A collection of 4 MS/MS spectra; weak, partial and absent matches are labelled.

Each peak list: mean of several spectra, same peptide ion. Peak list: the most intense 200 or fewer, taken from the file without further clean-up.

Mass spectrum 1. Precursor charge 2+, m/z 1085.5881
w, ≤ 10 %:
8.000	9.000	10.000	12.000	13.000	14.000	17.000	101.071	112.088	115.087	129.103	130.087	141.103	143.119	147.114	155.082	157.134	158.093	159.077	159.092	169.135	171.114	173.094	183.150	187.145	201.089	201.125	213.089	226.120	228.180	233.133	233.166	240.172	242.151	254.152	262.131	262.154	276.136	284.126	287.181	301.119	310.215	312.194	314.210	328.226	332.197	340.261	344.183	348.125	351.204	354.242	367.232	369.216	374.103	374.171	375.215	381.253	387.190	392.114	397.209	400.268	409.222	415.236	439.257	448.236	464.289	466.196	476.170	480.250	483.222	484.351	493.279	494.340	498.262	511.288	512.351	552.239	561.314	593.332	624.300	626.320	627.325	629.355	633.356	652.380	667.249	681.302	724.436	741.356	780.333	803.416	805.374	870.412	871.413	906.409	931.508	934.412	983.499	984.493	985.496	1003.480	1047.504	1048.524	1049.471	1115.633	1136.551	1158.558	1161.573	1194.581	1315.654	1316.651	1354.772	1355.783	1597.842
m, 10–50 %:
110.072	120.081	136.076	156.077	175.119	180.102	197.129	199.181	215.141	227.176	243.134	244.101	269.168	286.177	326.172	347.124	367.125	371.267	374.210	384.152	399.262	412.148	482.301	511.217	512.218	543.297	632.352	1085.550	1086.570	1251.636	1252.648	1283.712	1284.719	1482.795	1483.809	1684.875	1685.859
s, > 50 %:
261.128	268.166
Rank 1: LM(ox)IISNGAAPAALALDALWSR - 99%
Bond coverage: 13 of 20
Explained peaks: 175.12 (y1); 262.15 (y2); 448.24 (y3); 561.31 (y4); 632.35 (y5); 931.51 (y8); 1115.63 (y10); 1283.71 (y12); 1354.77 (y13); 1482.80 (y15); 261.13 (b2); 374.21 (b3); 984.49 (b10); 158.09 (y1-NH3); 543.30 (y4-H2O); 197.13 (b2-CH4SO); 310.22 (b3-CH4SO); 870.41 (b9-NH3); 233.13 (a2); 314.21 (internal-IIS); 112.09 (Imm-R-NH3); 159.09 (Imm-W); 262.13 (b2 13C); 375.22 (b3 13C); 633.36 (y5 13C); 871.41 (b9-NH3 13C); 985.50 (b10 13C); 1284.72 (y12 13C); 1355.78 (y13 13C); 1483.81 (y15 13C)

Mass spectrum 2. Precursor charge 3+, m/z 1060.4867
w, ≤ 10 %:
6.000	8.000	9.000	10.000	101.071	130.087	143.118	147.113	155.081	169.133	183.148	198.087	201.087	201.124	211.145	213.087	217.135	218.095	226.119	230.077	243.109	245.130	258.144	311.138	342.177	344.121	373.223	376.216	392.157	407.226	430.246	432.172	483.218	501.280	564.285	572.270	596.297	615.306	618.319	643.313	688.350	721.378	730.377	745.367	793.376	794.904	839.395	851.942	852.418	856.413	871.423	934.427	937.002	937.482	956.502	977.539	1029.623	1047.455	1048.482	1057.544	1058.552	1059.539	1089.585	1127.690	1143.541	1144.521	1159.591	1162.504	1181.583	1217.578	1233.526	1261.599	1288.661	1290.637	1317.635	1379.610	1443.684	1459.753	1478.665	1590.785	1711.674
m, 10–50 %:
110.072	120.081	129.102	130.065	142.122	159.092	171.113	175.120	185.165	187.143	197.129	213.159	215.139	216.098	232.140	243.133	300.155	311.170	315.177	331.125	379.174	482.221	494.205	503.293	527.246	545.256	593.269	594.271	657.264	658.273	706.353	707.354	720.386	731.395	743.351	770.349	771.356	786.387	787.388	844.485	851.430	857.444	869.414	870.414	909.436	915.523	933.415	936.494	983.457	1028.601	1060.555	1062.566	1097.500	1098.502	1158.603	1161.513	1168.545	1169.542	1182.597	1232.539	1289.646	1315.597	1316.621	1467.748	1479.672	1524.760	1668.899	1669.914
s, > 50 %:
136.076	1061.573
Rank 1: LTNTDLSFGPFKEWYFAN(deam)NYIYDM(ox)GR - 75% / LTNTDLSFGPFKEWYFANN(deam)YIYDM(ox)GR - 20%
These differ only in where the modification sits.
Explained peaks (top candidate): 175.12 (y1); 232.14 (y2); 379.17 (y3); 494.21 (y4); 657.26 (y5); 770.35 (y6); 933.42 (y7); 1047.46 (y8); 1233.53 (y10); 1144.52 (y18^2); 215.14 (b2); 545.26 (b5); 745.37 (b7); 315.18 (y3-CH4SO); 593.27 (y5-CH4SO); 706.35 (y6-CH4SO); 869.41 (y7-CH4SO); 983.46 (y8-CH4SO); 1479.67 (y12-CH4SO); 197.13 (b2-H2O); 311.17 (b3-H2O); 527.25 (b5-H2O); 187.14 (a2); 331.13 (internal-NTD); 373.22 (internal-PFK); 430.25 (internal-GPFK); 432.17 (internal-TNTD); 688.35 (internal-PFKEW); 120.08 (Imm-F); 136.08 (Imm-Y); 159.09 (Imm-W); 594.27 (y5-CH4SO 13C); 658.27 (y5 13C); 707.35 (y6-CH4SO 13C); 771.36 (y6 13C); 870.41 (y7-CH4SO 13C); 871.42 (y7-CH4SO 13C2); 934.43 (y7 13C)

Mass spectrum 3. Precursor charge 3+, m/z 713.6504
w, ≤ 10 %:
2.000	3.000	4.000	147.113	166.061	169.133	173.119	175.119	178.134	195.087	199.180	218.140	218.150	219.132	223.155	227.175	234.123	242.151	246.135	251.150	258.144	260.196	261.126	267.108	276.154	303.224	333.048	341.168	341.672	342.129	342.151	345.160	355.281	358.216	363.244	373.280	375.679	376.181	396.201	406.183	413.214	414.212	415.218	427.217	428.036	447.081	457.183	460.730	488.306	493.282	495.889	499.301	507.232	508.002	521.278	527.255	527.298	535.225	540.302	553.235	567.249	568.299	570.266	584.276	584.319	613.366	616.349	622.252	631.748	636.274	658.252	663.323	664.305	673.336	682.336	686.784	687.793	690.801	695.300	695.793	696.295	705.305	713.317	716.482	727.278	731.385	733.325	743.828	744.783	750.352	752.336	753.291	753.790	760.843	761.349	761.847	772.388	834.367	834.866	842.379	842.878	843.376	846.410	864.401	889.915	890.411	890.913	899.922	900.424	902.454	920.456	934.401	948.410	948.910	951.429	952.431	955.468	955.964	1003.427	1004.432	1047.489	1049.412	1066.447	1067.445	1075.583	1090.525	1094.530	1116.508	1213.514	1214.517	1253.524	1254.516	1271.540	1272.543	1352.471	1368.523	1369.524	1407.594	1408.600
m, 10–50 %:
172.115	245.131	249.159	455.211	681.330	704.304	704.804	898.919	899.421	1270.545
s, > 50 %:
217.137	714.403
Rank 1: MIIYLHGFDSNS(ph)PGNHEK - 99%
Bond coverage: 12 of 17
Explained peaks: 147.11 (y1); 276.15 (y2); 413.21 (y3); 527.26 (y4); 584.28 (y5); 681.33 (y6); 341.17 (y6^2); 1049.41 (y9); 1368.52 (y12); 753.29 (y13^2); 245.13 (b2); 358.22 (b3); 521.28 (b4); 1090.53 (b9); 258.14 (y2-H2O); 567.25 (y5-NH3); 663.32 (y6-H2O); 664.31 (y6-NH3); 750.35 (y7-H3PO4); 375.68 (y7-H3PO4^2); 864.40 (y8-H3PO4); 951.43 (y9-H3PO4); 1066.45 (y10-H3PO4); 1213.51 (y11-H3PO4); 1270.55 (y12-H3PO4); 1407.59 (y13-H3PO4); 704.30 (y13-H3PO4^2); 744.78 (y13-NH3^2); 760.84 (y14-H3PO4^2); 842.38 (y15-H3PO4^2); 898.92 (y16-H3PO4^2); 955.47 (y17-H3PO4^2); 616.35 (b5-H2O); 217.14 (a2); 493.28 (a4); 195.09 (internal-HG); 199.18 (internal-II-CO); 223.16 (internal-LH-CO); 227.18 (internal-II); 251.15 (internal-LH); 267.11 (internal-HE); 342.15 (internal-HGF); 406.18 (internal-PGNH); 414.21 (internal-YLH); 457.18 (internal-HGFD); 527.30 (internal-IYLH); 535.23 (internal-PGNHE); 218.14 (a2 13C); 246.14 (b2 13C); 341.67 (y6^2 13C); 376.18 (y7-H3PO4^2 13C); 415.22 (internal-YLH 13C); 682.34 (y6 13C); 704.80 (y13-H3PO4^2 13C); 705.31 (y13-H3PO4^2 13C2); 753.79 (y13^2 13C); 761.35 (y14-H3PO4^2 13C); 761.85 (y14-H3PO4^2 13C2); 842.88 (y15-H3PO4^2 13C); 843.38 (y15-H3PO4^2 13C2); 899.42 (y16-H3PO4^2 13C); 899.92 (y16-H3PO4^2 13C2); 900.42 (y16-H3PO4^2 13C3); 952.43 (y9-H3PO4 13C); 955.96 (y17-H3PO4^2 13C); 1067.45 (y10-H3PO4 13C); 1214.52 (y11-H3PO4 13C); 1271.54 (y12-H3PO4 13C); 1272.54 (y12-H3PO4 13C2); 1369.52 (y12 13C)

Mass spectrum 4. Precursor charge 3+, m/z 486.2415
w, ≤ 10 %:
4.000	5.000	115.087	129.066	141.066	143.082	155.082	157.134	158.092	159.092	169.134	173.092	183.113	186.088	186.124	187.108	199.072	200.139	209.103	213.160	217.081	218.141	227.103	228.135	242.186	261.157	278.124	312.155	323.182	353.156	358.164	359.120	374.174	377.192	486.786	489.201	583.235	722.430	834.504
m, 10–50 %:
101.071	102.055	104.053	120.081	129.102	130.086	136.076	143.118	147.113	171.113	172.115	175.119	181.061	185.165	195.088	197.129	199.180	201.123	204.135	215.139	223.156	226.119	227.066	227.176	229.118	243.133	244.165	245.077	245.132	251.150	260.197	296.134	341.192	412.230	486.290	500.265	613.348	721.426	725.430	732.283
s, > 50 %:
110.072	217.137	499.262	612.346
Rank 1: MLEDQN(deam)LISAHGK - 99%
Bond coverage: 10 of 12
Explained peaks: 147.11 (y1); 204.14 (y2); 341.19 (y3); 412.23 (y4); 499.26 (y5); 612.35 (y6); 725.43 (y7); 245.13 (b2); 374.17 (b3); 489.20 (b4); 732.28 (b6); 129.10 (y1-H2O); 130.09 (y1-NH3); 186.12 (y2-H2O); 187.11 (y2-NH3); 323.18 (y3-H2O); 217.14 (a2); 183.11 (internal-IS-H2O); 195.09 (internal-HG); 199.18 (internal-LI-CO); 201.12 (internal-IS); 209.10 (internal-AH); 215.14 (internal-LE-CO); 217.08 (internal-ED-CO); 227.07 (internal-ED-H2O); 227.18 (internal-LI); 229.12 (internal-N(deam)L); 243.13 (internal-LE); 245.08 (internal-ED); 278.12 (internal-SAH-H2O); 296.13 (internal-SAH); 353.16 (internal-SAHG); 358.16 (internal-LED); 359.12 (internal-DQN(deam)); 101.07 (Imm-Q); 102.06 (Imm-E); 104.05 (Imm-M); 110.07 (Imm-H); 218.14 (a2 13C); 500.27 (y5 13C); 613.35 (y6 13C)

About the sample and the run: Sample origin: Escherichia coli. Fragmentation | HCD.